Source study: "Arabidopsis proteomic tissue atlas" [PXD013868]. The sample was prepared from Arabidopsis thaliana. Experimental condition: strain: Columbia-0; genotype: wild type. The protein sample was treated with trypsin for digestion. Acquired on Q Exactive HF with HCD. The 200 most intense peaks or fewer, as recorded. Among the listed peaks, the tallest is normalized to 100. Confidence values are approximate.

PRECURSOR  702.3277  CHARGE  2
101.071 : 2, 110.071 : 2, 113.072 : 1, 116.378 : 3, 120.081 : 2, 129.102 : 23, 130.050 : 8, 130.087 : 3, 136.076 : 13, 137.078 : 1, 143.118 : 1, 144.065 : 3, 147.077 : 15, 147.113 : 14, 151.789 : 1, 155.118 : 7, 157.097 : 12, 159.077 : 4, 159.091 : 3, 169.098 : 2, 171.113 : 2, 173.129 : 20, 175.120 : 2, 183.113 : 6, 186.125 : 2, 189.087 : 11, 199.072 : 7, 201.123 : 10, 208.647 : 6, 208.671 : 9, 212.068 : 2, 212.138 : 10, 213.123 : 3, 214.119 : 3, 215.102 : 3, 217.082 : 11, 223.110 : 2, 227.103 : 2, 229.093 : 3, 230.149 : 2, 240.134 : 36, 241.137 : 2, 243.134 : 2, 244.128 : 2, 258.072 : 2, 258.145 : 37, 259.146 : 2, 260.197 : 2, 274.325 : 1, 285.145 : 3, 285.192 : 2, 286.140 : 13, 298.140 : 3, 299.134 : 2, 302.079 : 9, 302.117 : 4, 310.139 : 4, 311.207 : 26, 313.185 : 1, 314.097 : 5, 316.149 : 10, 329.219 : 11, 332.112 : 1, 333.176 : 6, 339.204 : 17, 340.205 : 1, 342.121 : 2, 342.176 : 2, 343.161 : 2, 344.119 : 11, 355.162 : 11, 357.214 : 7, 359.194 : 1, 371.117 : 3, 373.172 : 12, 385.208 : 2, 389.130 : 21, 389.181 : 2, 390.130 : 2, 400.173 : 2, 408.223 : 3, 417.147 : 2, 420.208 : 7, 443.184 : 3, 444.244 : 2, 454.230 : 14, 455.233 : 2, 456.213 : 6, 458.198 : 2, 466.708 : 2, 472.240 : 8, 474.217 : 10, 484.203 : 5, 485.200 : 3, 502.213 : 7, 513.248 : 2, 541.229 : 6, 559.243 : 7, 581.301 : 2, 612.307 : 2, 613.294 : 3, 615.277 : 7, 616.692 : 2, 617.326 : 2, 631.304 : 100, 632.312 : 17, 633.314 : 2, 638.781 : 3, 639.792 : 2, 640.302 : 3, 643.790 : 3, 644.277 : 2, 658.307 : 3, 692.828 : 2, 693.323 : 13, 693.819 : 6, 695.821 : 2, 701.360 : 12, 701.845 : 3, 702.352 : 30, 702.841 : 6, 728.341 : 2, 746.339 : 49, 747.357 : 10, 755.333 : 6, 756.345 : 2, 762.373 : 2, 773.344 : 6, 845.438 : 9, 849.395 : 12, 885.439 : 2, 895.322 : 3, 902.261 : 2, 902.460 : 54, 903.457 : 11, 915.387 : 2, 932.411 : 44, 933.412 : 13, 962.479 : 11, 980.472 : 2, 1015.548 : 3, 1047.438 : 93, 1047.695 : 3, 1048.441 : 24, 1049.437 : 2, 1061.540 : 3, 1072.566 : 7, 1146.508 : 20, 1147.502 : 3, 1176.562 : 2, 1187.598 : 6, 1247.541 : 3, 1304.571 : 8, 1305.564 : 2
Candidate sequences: {"VGTVDWDPNSGEK": "99%"}
Modifications: none; Chemical formula: C60H90N16O23; Monoisotopic mass: 1402.6365 Da; Explained intensity: 57%; Cleavages seen: 10 of 12; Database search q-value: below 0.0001; Observed mass: 1402.641 Da
Peak labels:
* 129.102 = a2
* 130.087 = y1-NH3
* 147.113 = y1
* 157.097 = b2
* 159.077 = internal GT
* 159.091 = Imm-W
* 173.129 = internal TV-CO
* 183.113 = internal TV-H2O
* 201.123 = internal TV
* 215.102 = internal VD
* 230.149 = a3
* 240.134 = b3-H2O
* 241.137 = b3-H2O 13C
* 258.145 = b3
* 259.146 = b3 13C
* 299.134 = internal PNS
* 316.149 = y3-NH3
* 329.219 = a4
* 333.176 = y3
* 339.204 = b4-H2O
* 340.205 = b4-H2O 13C
* 357.214 = b4
* 373.172 = internal GTVD
* 420.208 = y4
* 444.244 = a5
* 454.230 = b5-H2O
* 455.233 = b5-H2O 13C
* 458.198 = y8-NH3^2
* 466.708 = y8^2
* 472.240 = b5
* 485.200 = internal PNSGE
* 613.294 = y6-H2O
* 615.277 = y11-H2O^2
* 631.304 = y6
* 632.312 = y6 13C
* 633.314 = y6 13C2
* 640.302 = b6-H2O
* 643.790 = y12-H2O^2
* 644.277 = y12-NH3^2
* 693.323 = parent-H2O^2
* 693.819 = parent-H2O^2 13C
* 746.339 = y7
* 755.333 = b7-H2O
* 773.344 = b7
* 915.387 = y8-NH3
* 932.411 = y8
* 933.412 = y8 13C
* 1047.438 = y9
* 1048.441 = y9 13C
* 1049.437 = y9 13C2
* 1146.508 = y10
* 1147.502 = y10 13C
* 1247.541 = y11
* 1304.571 = y12
* 1305.564 = y12 13C
Probable co-eluting peptide: NNDVISEEVTER/2 at m/z 702.83, with y1 175.120, b2 229.093, b3 344.119, y7 849.395, y8 962.479, y9 1061.540